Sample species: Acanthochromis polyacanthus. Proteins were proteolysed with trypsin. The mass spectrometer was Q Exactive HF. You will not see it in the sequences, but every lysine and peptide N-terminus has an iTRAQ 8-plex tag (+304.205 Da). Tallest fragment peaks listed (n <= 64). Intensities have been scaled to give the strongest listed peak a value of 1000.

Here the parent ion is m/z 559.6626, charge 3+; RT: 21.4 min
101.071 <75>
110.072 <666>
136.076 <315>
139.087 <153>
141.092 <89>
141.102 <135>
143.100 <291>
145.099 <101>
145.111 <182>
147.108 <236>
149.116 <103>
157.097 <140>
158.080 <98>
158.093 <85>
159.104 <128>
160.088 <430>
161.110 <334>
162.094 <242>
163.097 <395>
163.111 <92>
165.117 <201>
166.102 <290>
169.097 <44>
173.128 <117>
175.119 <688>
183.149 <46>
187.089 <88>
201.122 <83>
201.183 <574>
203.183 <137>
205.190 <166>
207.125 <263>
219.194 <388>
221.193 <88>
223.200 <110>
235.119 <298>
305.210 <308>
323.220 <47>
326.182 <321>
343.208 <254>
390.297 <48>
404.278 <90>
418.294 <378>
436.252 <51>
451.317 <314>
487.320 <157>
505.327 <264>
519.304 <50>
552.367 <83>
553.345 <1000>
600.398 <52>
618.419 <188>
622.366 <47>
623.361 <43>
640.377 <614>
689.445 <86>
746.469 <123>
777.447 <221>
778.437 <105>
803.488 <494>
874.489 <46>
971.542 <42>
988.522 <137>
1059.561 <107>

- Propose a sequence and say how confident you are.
  LSLAGGPHSPLPAR
Confidence: high

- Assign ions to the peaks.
  110.072 is imm H, 141.102 is int PA-CO, 158.093 is y1-NH3, 169.097 is int PA, 173.128 is int SL-CO, 175.119 is y1, 201.122 is int SL, 207.125 is int PH-CO, 235.119 is int PH, 305.210 is tag ion, 326.182 is y3-NH3, 343.208 is y3, 390.297 is a1, 418.294 is b1, 487.320 is b2-H2O, 505.327 is b2, 519.304 is b8++, 553.345 is y5, 600.398 is b3-H2O, 618.419 is b3, 622.366 is y6-H2O, 623.361 is y6-NH3, 640.377 is y6, 689.445 is b4, 746.469 is b5, 777.447 is y7, 803.488 is b6, 874.489 is y8, 988.522 is y10, 1059.561 is y11

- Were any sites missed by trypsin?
  Missed cleavages: none.

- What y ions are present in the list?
  y1, y3, y5, y6, y7, y8, y10 and y11.